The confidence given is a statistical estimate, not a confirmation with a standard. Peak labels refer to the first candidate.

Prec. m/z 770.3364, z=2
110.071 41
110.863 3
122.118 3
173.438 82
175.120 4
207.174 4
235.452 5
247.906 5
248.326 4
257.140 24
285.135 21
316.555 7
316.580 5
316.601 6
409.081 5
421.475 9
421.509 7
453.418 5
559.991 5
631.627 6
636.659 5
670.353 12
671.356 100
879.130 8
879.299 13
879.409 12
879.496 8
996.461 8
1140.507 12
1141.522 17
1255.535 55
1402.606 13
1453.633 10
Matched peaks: 175.120 y1; 996.461 y8; 1140.507 y10; 1255.535 y11; 1402.606 y12; 285.135 b2; 257.140 a2; 110.071 imm H
Candidate: HFDGSYSTFGEHR
Confidence: probable
Backbone bonds with an ion: 5 of 12
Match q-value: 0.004
Protein's organism: Bos taurus
Residues the ladder does not order: G4-S5, Y6-H12

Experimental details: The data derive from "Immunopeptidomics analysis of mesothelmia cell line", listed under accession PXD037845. Biological source: Homo sapiens. There was no protease digestion in this experiment. Data acquired on Orbitrap Fusion.